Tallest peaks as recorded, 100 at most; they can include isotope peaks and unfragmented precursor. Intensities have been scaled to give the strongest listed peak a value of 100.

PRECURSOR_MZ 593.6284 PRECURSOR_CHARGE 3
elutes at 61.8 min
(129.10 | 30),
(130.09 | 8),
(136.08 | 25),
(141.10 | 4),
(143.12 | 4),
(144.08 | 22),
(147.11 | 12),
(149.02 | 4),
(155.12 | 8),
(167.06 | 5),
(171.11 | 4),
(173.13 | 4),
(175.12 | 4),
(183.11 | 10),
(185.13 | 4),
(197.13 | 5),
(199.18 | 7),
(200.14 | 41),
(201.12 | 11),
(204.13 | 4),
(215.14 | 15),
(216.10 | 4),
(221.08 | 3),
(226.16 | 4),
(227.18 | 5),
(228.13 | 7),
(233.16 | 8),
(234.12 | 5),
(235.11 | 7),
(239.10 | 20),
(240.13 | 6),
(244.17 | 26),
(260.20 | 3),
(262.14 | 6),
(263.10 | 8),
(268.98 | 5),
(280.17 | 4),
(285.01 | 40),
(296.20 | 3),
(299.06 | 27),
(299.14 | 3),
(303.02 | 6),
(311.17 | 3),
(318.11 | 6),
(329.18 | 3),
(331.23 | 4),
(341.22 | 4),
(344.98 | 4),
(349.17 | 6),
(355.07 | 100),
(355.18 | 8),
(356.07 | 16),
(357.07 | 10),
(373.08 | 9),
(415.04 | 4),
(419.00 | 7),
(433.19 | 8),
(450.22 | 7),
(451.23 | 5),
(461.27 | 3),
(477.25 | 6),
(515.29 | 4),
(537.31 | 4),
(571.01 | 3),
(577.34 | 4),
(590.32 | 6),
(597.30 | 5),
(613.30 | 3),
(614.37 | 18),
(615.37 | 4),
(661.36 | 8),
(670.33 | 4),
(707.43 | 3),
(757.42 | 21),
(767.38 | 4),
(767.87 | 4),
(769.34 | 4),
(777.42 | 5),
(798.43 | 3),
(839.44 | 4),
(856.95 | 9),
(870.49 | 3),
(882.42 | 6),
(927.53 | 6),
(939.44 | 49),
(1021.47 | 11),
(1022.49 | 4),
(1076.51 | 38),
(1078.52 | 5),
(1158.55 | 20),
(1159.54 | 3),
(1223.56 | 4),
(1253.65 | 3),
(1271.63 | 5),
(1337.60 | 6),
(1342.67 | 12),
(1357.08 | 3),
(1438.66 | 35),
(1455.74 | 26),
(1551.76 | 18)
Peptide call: NLLTNFHGLD[Carbamidomethyl]FTSDK
P(correct): 90%
Precursor mass error: -0.1 ppm | Bond coverage: 13 of 14 | From protein: Small ribosomal subunit protein eS1 (RPS1, P40910) | Organism: Candida albicans | Stretches of unproven order: N1-L2
Labelled peaks:
y1-H2O: 129.10
y1-NH3: 130.09
y1: 147.11
a2: 200.14
b2: 228.13
y2: 262.14
int. LTN-H2O: 311.17
int. LTN: 329.18
b3: 341.22
y3: 349.17
y4-NH3: 433.19
y4: 450.22
y5: 597.30
y13-H2O 2+: 767.38
y13-NH3 2+: 767.87
y6: 769.34
y7: 882.42
y8: 939.44
y9: 1076.51
y10: 1223.56
y11: 1337.60
y12: 1438.66
y13: 1551.76

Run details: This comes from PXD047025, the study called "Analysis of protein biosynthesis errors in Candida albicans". The sample material stems from Candida albicans. The enzyme used for digestion was trypsin. Instrument | Q Exactive.